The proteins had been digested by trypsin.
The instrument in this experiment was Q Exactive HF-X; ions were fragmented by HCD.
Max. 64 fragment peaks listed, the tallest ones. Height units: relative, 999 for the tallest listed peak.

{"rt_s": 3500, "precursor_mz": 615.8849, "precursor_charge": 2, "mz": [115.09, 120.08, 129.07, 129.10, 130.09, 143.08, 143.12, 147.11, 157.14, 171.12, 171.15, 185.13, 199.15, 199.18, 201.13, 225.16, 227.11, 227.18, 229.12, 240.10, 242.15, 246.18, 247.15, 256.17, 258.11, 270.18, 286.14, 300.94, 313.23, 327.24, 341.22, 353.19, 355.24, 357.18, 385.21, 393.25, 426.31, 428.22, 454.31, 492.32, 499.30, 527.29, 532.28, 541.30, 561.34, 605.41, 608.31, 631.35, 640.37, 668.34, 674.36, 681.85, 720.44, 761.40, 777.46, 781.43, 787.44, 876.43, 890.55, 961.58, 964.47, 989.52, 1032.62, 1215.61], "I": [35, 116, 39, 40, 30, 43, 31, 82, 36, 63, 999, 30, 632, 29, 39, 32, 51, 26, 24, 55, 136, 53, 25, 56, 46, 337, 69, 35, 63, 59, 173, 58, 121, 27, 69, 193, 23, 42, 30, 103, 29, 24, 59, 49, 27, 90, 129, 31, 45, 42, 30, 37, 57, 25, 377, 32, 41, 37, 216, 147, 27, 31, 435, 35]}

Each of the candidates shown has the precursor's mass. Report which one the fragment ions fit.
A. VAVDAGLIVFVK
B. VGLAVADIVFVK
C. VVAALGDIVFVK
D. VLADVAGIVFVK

Answer C: VVAALGDIVFVK.

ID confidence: 0.99
Annotated peaks: 115.09 int AA-CO; 120.08 imm(F); 129.10 y1-H2O; 130.09 y1-NH3; 143.08 int AA; 143.12 int VA-CO; 147.11 y1; 157.14 int AL-CO; 171.12 int VA; 171.15 a2; 185.13 int AL; 199.15 b2; 201.13 int DI-CO; 229.12 int DI; 242.15 int VAA; 246.18 y2; 247.15 int VF; 256.17 int AAL; 270.18 b3; 286.14 int LGD; 313.23 a4; 341.22 b4; 355.24 int VAAL; 385.21 int GDIV; 393.25 y3; 426.31 a5; 454.31 b5; 492.32 y4; 605.41 y5; 720.44 y6; 777.46 y7; 890.55 y8; 961.58 y9; 1032.62 y10